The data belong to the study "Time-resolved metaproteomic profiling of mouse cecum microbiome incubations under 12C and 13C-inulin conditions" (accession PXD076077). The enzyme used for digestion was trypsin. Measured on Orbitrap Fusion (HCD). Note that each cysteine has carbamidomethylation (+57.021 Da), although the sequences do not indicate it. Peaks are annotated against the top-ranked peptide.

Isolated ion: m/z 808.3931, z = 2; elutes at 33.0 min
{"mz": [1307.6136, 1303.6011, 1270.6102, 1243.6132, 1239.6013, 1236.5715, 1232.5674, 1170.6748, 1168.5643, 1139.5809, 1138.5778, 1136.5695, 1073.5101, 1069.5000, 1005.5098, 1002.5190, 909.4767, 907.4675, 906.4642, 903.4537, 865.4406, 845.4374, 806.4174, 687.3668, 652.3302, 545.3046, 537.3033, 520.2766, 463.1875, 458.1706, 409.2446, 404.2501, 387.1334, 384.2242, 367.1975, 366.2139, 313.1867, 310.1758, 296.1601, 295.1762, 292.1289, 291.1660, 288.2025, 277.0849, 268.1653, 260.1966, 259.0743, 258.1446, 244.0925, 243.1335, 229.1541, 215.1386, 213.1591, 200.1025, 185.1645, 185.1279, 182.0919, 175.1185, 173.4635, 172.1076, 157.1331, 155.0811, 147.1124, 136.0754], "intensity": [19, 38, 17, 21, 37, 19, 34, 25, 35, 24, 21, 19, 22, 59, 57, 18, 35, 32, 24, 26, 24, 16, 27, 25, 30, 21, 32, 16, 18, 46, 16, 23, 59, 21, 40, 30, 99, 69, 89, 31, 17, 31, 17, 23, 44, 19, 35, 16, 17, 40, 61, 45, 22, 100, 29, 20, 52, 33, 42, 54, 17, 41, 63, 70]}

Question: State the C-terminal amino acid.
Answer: That is lysine (K).

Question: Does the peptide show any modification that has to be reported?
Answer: Yes, list oxidation on M7.

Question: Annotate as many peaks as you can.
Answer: 147.1124 [y1 +K], 310.1758 [y2 +Y], 409.2446 [y3 +V], 537.3033 [y4 +Q], 652.3302 [y5 +D], 865.4406 [y7 +NV], 1069.5000 [y9 +GM[+15.9949]], 1232.5674 [y10 +Y], 1303.6011 [y11 +A], 200.1025 [b2 +QA], 313.1867 [b3 +I], 384.2242 [b4 +A], 520.2766 [y4-NH3], 1168.5643 [y10-CH4SO], 1239.6013 [y11-CH4SO], 182.0919 [b2-H2O], 295.1762 [b3-H2O], 296.1601 [b3-NH3], 366.2139 [b4-H2O], 367.1975 [b4-NH3], 172.1076 [a2], 157.1331 [int(AI-CO)], 185.1279 [int(AI)], 244.0925 [int(DQ)], 292.1289 [int(AYG)], 136.0754 [imm(Y)]

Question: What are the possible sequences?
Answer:
1) QAIAYGM[+15.9949]NVDQVYK (99%)